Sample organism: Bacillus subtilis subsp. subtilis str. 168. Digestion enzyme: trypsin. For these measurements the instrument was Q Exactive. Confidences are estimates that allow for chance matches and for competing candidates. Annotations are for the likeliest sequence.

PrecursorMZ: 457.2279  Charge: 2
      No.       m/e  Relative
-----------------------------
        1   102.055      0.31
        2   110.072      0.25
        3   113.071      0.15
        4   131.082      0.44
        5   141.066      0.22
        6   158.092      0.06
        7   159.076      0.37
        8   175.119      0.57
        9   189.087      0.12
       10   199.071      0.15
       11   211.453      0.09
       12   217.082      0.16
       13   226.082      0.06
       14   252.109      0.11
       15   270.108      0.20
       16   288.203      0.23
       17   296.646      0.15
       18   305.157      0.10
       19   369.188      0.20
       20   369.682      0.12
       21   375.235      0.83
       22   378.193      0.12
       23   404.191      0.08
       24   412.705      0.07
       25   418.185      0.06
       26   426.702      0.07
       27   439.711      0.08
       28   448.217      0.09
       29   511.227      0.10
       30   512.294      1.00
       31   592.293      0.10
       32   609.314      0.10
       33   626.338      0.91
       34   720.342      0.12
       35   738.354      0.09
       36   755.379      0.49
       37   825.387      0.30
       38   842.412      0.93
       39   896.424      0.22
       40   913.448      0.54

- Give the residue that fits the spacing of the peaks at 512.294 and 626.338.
  The residue matching the gap of 114.044 is asparagine (N), residue mass 114.043.

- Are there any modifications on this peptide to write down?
  Negative.

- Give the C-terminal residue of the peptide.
  R (arginine).

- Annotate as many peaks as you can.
  175.119: y1
288.203: y2
375.235: y3
512.294: y4
626.338: y5
755.379: y6
378.193: y6^2+
842.412: y7
159.076: b2
158.092: y1-17
609.314: y5-17
305.157: y5-17^2+
738.354: y6-17
369.188: y6-18^2+
369.682: y6-17^2+
825.387: y7-17
412.705: y7-18^2+
141.066: b2-18
270.108: b3-18
131.082: a2
913.448: precursor
189.087: int. SE-28
199.071: int. SE-18
217.082: int. SE
252.109: int. NH
102.055: imm E
110.072: imm H

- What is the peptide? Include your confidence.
  1. ASENHSLR (confidence 99%)

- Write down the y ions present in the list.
  y1, y2, y3, y4, y5, y6 and y7.

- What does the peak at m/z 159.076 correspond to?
  m/z 159.076 corresponds to b2, i.e. the first 2 residues (AS), charge 1+.

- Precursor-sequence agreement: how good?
  m/z calculated: 457.2279. Resulting error: -0.1 ppm.